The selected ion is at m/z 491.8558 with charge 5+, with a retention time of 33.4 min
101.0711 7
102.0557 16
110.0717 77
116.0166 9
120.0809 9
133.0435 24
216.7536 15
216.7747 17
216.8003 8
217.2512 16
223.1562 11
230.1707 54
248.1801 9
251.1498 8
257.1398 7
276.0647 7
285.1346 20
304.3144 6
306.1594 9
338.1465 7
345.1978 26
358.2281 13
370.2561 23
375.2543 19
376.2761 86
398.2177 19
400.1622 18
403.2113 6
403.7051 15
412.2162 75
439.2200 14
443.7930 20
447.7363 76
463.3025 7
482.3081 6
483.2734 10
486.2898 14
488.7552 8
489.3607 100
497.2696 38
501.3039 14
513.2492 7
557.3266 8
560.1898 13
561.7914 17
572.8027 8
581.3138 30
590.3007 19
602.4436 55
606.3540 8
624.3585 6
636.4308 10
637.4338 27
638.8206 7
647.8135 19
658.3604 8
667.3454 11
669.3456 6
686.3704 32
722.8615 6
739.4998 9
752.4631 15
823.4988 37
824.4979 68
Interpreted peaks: y1 +K(+229.16) at 376.2761; y2 +L at 489.3607; y3 +I at 602.4436; y4 +H at 739.4998; y4++ at 370.2561; y5++ +F at 443.7930; y6++ +D at 501.3039; y7++ +C(+57.02) at 581.3138; y9++ +GD at 667.3454; b1 +(+229.16)-Q at 358.2281; b2 +Q at 486.2898; b3 +A at 557.3266; b4 +E at 686.3704; b5++ +H at 412.2162; b6++ +A at 447.7363; b7++ +V at 497.2696; b8++ +E at 561.7914; b9++ +G at 590.3007; b10++ +D at 647.8135; y7-NH3++ at 572.8027; y10-H2O++ at 722.8615; b4-NH3 at 669.3456; b5-H2O++ at 403.2113; b5-NH3++ at 403.7051; b6-NH3++ at 439.2200; b7-NH3++ at 488.7552; internal-HI-CO at 223.1562; internal-HI at 251.1498; internal-FH-CO at 257.1398; internal-DC(+57.02) at 276.0647; internal-FH at 285.1346; internal-AEH at 338.1465; internal-FHI at 398.2177; internal-DFH at 400.1622; internal-DFHI at 513.2492; internal-C(+57.02)DFH at 560.1898; Q immonium at 101.0711; E immonium at 102.0557; H immonium at 110.0717; F immonium at 120.0809; C(cam) immonium at 133.0435; whole tag at 230.1707
Peptide: (+229.16)-QQAEHAVEGDC(+57.02)DFHILK(+229.16) - 99%
PTMs: a TMT 6/10/11-plex tag on the N-terminus, carbamidomethylation on C11 and a TMT 6/10/11-plex tag on K17; Calculated monoisotopic mass: 2454.2367 Da; Share of listed intensity explained: 75%; Backbone bonds with an ion: 16 of 16; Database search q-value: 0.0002; Organism: Rattus norvegicus

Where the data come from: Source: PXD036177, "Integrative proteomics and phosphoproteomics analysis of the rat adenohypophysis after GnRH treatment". The sample was taken from Rattus norvegicus. The study asks how gonadotropin-releasing hormone (GnRH) stimulation changes protein abundance and protein phosphorylation in the rat adenohypophysis, in relation to FSH synthesis and secretion. Male rats received a GnRH analog (gonadorelin) or served as negative controls, three pooled replicates per group. Samples were TMT-labelled, combined, fractionated by high-pH HPLC and analysed for the proteome and an IMAC-enriched phosphoproteome. Experimental condition: material: adenohypophysis; multiplexed conditions: negative control and GnRH (gonadorelin) treated. Proteolysis was carried out with trypsin. The mass spectrometer used was Q Exactive HF, with HCD as the fragmentation method.